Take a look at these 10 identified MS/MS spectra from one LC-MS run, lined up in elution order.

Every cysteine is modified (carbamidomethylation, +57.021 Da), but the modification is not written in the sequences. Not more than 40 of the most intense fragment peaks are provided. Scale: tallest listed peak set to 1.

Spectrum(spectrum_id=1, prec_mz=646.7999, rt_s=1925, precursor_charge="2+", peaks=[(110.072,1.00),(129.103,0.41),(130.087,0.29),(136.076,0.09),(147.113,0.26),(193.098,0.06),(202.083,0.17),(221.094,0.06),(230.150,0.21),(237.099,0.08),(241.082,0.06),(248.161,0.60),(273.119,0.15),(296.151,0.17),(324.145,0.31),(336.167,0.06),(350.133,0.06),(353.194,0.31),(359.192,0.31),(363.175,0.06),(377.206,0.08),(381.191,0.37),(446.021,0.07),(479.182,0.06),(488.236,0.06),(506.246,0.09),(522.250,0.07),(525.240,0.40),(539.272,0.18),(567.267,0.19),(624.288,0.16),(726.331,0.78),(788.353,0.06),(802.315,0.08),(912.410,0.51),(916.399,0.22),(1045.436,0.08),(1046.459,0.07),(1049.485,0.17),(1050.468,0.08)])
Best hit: SGVHWGYEETK
Probability: 0.99
Marked peaks:
110.072 → H immonium
129.103 → y1-H2O
130.087 → y1-NH3
136.076 → Y immonium
147.113 → y1
193.098 → internal GY-CO
221.094 → internal GY
230.150 → y2-H2O
248.161 → y2
296.151 → internal HW-CO
324.145 → internal HW
350.133 → internal GYE
353.194 → a4
359.192 → y3-H2O
363.175 → b4-H2O
377.206 → y3
381.191 → b4
488.236 → y4-H2O
506.246 → y4
525.240 → y8++
539.272 → a5
567.267 → b5
624.288 → b6
726.331 → y6
912.410 → y7
916.399 → b8
1045.436 → b9

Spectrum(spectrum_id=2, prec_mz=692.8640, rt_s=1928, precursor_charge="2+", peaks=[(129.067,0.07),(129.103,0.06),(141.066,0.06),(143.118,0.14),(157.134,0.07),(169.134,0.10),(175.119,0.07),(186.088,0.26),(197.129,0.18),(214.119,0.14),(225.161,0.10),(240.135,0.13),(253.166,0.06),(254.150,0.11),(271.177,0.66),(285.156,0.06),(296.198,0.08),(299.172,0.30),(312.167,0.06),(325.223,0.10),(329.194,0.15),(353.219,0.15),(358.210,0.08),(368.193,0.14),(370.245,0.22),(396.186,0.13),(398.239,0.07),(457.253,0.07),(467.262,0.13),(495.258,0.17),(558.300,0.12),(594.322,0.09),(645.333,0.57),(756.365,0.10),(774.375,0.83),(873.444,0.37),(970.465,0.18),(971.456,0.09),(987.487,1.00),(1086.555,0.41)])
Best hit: GAGLVNVESTQGPR
Probability: 0.99
Marked peaks:
129.067 → b2
175.119 → y1
186.088 → b3
214.119 → internal VN
271.177 → a4
299.172 → b4
312.167 → y3-NH3
329.194 → y3
370.245 → a5
398.239 → b5
457.253 → y4
495.258 → b6-NH3
558.300 → y5
594.322 → b7-NH3
645.333 → y6
756.365 → y7-H2O
774.375 → y7
873.444 → y8
970.465 → y9-NH3
987.487 → y9
1086.555 → y10

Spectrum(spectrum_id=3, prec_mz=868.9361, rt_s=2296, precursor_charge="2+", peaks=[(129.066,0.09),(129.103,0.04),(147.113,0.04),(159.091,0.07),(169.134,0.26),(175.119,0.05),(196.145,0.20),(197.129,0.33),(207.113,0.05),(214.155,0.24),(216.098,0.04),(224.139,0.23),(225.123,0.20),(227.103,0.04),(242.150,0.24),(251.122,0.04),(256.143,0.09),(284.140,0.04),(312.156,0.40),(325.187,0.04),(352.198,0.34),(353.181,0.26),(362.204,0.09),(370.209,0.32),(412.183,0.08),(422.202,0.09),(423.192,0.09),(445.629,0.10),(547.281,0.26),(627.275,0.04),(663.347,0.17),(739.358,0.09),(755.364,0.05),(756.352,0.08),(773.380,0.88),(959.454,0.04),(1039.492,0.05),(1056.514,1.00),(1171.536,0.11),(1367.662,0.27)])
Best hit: QLQPVDPWPEGQSQK
Probability: 0.99
Marked peaks:
129.103 → y1-H2O
147.113 → y1
159.091 → W immonium
169.134 → internal PV-CO
197.129 → internal PV
214.155 → a2
216.098 → internal QS
224.139 → b2-H2O
225.123 → b2-NH3
227.103 → internal PE
242.150 → b2
256.143 → internal PW-CO
284.140 → internal PW
312.156 → internal PVD
325.187 → internal QPV
352.198 → b3-H2O
353.181 → b3-NH3
362.204 → y3
370.209 → b3
412.183 → internal PEGQ
547.281 → y5
627.275 → internal PEGQSQ
663.347 → b6-H2O
739.358 → y13-H2O++
755.364 → y7-H2O
756.352 → y7-NH3
773.380 → y7
959.454 → y8
1039.492 → y9-NH3
1056.514 → y9
1171.536 → y10
1367.662 → y12

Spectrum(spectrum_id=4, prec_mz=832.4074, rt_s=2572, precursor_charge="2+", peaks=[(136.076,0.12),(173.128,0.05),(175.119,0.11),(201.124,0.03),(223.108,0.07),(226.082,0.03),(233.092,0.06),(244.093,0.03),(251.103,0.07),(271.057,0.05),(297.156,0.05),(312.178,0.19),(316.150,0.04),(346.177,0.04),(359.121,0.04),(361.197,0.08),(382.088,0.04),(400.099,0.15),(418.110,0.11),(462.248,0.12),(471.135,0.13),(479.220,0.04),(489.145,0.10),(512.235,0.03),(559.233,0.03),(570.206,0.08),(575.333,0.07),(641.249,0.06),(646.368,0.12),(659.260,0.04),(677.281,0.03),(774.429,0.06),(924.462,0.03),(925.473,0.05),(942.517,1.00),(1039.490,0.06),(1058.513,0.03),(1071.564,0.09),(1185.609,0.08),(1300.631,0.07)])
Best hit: YSLDNEPAQALTWR
Probability: 0.99
Marked peaks:
136.076 → Y immonium
173.128 → internal SL-CO
175.119 → y1
201.124 → internal SL
223.108 → a2
226.082 → internal NE-H2O
233.092 → b2-H2O
244.093 → internal NE
251.103 → b2
297.156 → internal PAQ
316.150 → internal SLD
346.177 → b3-H2O
359.121 → internal DNE
361.197 → y2
462.248 → y3
479.220 → b4
575.333 → y4
646.368 → y5
774.429 → y6
942.517 → y8
1071.564 → y9
1185.609 → y10
1300.631 → y11

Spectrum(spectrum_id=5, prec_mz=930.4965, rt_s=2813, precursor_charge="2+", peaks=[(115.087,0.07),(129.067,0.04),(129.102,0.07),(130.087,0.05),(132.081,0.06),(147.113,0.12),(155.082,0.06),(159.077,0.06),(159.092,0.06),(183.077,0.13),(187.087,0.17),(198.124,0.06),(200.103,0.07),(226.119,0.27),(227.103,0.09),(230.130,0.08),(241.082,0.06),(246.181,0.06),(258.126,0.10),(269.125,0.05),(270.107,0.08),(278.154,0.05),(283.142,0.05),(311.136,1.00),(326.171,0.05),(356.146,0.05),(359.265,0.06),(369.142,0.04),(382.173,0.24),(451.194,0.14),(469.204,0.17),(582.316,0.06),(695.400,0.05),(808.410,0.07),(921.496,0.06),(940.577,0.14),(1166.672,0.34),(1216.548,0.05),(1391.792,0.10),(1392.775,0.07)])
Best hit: (-17.03)-QAQASPQPEPEELLIVK
Probability: 0.99
Marked peaks:
129.102 → y1-H2O
130.087 → y1-NH3
147.113 → y1
155.082 → a2
159.077 → internal AS
183.077 → b2
198.124 → internal PQ-CO
200.103 → internal AQ
226.119 → internal PQ
227.103 → internal PE
246.181 → y2
283.142 → a3
311.136 → b3
356.146 → internal EPE
359.265 → y3
382.173 → b4
451.194 → b5-H2O
469.204 → b5
582.316 → internal PEELL
695.400 → internal PEELLI
940.577 → y8
1166.672 → y10
1391.792 → y12

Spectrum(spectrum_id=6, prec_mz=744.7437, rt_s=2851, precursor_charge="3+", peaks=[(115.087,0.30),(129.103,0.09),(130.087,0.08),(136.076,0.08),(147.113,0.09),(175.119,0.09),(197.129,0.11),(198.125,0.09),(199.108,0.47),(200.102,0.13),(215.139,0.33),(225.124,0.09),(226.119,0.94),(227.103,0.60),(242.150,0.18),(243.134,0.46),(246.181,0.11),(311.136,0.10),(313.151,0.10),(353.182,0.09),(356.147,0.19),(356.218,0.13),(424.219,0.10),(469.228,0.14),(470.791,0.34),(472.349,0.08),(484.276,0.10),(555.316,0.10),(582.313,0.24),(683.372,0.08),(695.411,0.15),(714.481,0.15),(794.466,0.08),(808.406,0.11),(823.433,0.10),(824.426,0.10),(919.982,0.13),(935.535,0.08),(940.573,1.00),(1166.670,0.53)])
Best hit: LELQAQASPQPEPEELLIVK
Probability: 0.99
Marked peaks:
129.103 → y1-H2O
130.087 → y1-NH3
147.113 → y1
198.125 → internal PQ-CO
199.108 → internal PE-CO
200.102 → internal QA
215.139 → a2
225.124 → b2-H2O
226.119 → internal PQ
227.103 → internal PE
242.150 → internal LQ
243.134 → b2
246.181 → y2
313.151 → internal SPQ
356.147 → internal EPE
356.218 → b3
469.228 → internal PEEL
470.791 → y8++
472.349 → y4
484.276 → b4
555.316 → b5
582.313 → internal PEELL
683.372 → b6
714.481 → y6
823.433 → b8-H2O
824.426 → b8-NH3
940.573 → y8
1166.670 → y10

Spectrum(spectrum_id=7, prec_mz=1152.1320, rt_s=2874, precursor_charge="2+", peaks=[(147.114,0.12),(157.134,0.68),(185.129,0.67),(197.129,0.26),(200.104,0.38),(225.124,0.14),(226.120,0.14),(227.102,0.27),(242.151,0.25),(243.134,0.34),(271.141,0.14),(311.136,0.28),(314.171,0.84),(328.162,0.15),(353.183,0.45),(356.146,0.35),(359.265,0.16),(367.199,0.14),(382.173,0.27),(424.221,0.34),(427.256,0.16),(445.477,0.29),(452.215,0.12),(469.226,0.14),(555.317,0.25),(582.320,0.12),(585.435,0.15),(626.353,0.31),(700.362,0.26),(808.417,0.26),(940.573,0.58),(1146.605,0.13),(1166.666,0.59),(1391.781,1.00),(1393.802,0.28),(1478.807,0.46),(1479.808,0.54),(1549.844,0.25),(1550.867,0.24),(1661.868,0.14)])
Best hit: ALELQAQASPQPEPEELLIVK
Probability: 0.99
Marked peaks:
147.114 → y1
157.134 → a2
185.129 → b2
200.104 → internal QA
225.124 → internal LE-H2O
226.120 → internal PQ
227.102 → internal PE
242.151 → internal LQ
243.134 → internal LE
271.141 → internal AQA
314.171 → b3
328.162 → internal QAQ
356.146 → internal EPE
359.265 → y3
427.256 → b4
452.215 → internal PQPE
469.226 → internal PEEL
555.317 → b5
585.435 → y5
626.353 → b6
808.417 → b8-NH3
940.573 → y8
1166.666 → y10
1391.781 → y12
1478.807 → y13
1479.808 → y13 isotope
1549.844 → y14

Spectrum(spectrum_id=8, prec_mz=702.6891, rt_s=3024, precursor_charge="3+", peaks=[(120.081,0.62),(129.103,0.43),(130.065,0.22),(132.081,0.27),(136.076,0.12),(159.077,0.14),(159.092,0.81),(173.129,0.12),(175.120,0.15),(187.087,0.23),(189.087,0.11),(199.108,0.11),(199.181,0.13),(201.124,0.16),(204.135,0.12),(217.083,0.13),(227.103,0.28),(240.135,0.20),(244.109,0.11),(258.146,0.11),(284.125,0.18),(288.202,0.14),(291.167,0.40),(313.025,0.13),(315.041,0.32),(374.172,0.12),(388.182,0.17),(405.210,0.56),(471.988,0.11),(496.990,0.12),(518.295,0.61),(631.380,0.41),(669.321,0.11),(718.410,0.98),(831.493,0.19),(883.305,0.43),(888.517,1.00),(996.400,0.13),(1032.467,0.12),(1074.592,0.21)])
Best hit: SEKEQGPEFWGLSLINSGK
Probability: 0.99
Marked peaks:
120.081 → F immonium
129.103 → y1-H2O
159.092 → W immonium
173.129 → internal LS-CO
189.087 → a2
199.108 → internal PE-CO
201.124 → internal LS
204.135 → y2
217.083 → b2
227.103 → internal PE
240.135 → internal EK-H2O
244.109 → internal WG
258.146 → internal EK
284.125 → internal GPE
291.167 → y3
374.172 → internal PEF
388.182 → y4-NH3
405.210 → y4
518.295 → y5
631.380 → y6
718.410 → y7
831.493 → y8
888.517 → y9
1032.467 → b9
1074.592 → y10

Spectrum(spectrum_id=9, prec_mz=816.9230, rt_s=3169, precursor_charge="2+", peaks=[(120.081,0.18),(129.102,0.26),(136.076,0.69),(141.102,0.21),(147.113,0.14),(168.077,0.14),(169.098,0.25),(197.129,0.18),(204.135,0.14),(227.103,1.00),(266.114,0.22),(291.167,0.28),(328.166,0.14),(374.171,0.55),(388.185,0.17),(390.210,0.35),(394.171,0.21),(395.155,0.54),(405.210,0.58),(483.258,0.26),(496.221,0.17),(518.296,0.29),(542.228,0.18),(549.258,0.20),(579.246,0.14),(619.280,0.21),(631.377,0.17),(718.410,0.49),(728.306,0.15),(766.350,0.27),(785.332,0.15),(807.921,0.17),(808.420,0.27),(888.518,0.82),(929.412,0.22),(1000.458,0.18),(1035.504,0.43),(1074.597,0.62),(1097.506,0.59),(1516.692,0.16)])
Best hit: QGPEFWGLSLINSGK
Probability: 0.99
Marked peaks:
120.081 → F immonium
129.102 → y1-H2O
147.113 → y1
168.077 → b2-H2O
204.135 → y2
227.103 → internal PE
266.114 → b3-NH3
291.167 → y3
374.171 → internal PEF
388.185 → y4-NH3
394.171 → b4-H2O
395.155 → b4-NH3
405.210 → y4
518.296 → y5
542.228 → b5-NH3
631.377 → y6
718.410 → y7
728.306 → b6-NH3
785.332 → b7-NH3
807.921 → parent-H2O++
808.420 → parent-H2O++ isotope
888.518 → y9
1074.597 → y10

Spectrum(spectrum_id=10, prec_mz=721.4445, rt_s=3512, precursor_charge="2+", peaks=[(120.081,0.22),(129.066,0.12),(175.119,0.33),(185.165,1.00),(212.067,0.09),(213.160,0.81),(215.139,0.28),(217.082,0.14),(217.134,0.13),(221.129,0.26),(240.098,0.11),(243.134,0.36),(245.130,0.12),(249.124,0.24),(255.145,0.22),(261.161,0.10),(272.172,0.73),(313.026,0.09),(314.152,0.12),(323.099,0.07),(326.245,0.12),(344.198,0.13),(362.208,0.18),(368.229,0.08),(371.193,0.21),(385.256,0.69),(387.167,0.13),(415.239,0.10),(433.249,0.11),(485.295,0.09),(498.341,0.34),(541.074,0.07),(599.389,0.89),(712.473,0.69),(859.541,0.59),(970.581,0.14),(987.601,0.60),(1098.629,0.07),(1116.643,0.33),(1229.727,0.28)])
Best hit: LVLEQFLTILPR
Probability: 0.99
Marked peaks:
120.081 → F immonium
175.119 → y1
185.165 → a2
213.160 → b2
215.139 → internal LT
243.134 → internal LE
255.145 → y2-NH3
261.161 → internal FL
272.172 → y2
326.245 → b3
344.198 → internal FLT-H2O
362.208 → internal FLT
368.229 → y3-NH3
371.193 → internal LEQ
385.256 → y3
485.295 → y8-H2O++
498.341 → y4
599.389 → y5
712.473 → y6
859.541 → y7
970.581 → y8-NH3
987.601 → y8
1098.629 → y9-H2O
1116.643 → y9
1229.727 → y10

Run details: The sample comes from Homo sapiens. Fragmentation type: HCD.